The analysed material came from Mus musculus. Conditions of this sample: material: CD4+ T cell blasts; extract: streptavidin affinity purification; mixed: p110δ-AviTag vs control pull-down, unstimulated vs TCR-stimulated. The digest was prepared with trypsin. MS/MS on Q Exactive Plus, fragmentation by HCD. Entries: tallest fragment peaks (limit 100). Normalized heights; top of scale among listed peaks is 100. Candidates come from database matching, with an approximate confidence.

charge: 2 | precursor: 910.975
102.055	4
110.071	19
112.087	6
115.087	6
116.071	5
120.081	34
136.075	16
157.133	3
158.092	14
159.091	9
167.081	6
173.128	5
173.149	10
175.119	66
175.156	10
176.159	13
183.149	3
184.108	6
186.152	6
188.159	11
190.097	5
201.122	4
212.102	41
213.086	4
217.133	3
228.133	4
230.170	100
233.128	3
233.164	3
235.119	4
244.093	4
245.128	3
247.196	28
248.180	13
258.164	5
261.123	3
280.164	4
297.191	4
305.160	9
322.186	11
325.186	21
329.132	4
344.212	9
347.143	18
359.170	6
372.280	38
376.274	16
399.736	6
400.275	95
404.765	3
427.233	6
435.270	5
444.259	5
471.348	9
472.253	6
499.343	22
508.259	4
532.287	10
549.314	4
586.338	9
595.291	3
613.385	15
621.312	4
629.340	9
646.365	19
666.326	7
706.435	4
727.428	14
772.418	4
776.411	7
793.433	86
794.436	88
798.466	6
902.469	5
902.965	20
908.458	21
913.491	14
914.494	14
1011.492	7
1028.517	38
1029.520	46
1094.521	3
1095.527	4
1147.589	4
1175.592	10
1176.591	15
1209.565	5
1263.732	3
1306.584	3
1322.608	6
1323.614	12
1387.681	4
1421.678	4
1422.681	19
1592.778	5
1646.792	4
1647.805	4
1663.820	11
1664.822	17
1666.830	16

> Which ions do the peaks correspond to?
y1 +R: 175.119
y2 +F: 322.186
y3 +L: 435.270
y4 +N: 549.314
y5 +P: 646.365
y6 +F: 793.433
y7 +D: 908.458
y9 +AD: 1094.521
y11 +NN: 1322.608
y12 +V: 1421.678
b1 +[+229.1629]-K[+42.0106]: 400.275
b2 +V: 499.343
b3 +N: 613.385
b4 +N: 727.428
b5 +A: 798.466
b6 +D: 913.491
b7 +D: 1028.517
b8 +F: 1175.592
y1-NH3: 158.092
y2-NH3: 305.160
y4-NH3: 532.287
y5-NH3: 629.340
y6-NH3: 776.411
b7-NH3: 1011.492
a1: 372.280
a2: 471.348
a8: 1147.589
precursor-NH3^2: 902.469
internal PN-CO: 184.108
internal PN: 212.102
internal FP-CO: 217.133
internal NL: 228.133
internal FP: 245.128
internal PNL: 325.186
internal FPN: 359.170
internal FPNL: 472.253
immonium R-NH3: 112.087
immonium F: 120.081
intact tag: 230.170
y6 13C: 794.436
b6 13C: 914.494
b7 13C: 1029.520
y9 13C: 1095.527

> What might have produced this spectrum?
[+229.1629]-K[+42.0106]VNNADDFPNLFR (prob. 90%)

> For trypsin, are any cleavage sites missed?
No.

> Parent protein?
Acetyl-CoA carboxylase 1 (Acaca, Q5SWU9), residues 322 to 334.

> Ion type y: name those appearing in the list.
y1, y2, y3, y4, y5, y6, y7, y9, y11 and y12.